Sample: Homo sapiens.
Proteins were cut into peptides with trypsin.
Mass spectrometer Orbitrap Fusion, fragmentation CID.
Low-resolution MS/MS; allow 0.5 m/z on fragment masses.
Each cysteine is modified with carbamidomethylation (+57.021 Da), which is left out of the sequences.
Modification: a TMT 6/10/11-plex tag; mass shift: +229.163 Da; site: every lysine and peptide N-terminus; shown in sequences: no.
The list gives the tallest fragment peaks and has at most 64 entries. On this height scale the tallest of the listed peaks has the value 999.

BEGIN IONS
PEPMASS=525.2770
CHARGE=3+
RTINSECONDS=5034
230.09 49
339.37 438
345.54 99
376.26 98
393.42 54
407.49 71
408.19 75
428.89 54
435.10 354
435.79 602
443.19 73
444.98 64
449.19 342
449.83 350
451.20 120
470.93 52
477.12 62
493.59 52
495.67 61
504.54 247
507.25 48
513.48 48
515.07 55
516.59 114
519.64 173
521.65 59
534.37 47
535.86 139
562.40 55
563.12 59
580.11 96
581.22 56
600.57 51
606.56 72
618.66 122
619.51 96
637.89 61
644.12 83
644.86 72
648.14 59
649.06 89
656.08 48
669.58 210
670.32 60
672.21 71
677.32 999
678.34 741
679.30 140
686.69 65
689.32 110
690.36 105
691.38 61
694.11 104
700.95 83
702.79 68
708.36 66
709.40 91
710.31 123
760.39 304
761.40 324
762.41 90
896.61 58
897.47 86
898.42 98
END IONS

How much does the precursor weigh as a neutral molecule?
1572.809 Da, found by subtracting 1.00728 from the m/z and multiplying the difference by 3.

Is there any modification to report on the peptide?
None to report.

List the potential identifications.
WLCAHPELYR
Confidence: 99%

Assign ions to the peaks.
mz,ion
339.37,y5²⁺
443.19,y7²⁺
449.19,b5²⁺
451.20,y3
519.64,parent-H2O³⁺
580.11,y9²⁺ or y4
618.66,b8²⁺
677.32,y5
689.32,b3
760.39,b4
897.47,b5

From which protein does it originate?
Paladin (PALD1, Q9ULE6), residues 453 to 462.

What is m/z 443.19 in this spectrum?
The ion at m/z 443.19 is y7²⁺, corresponding to the last 7 residues (AHPELYR), charge 2+.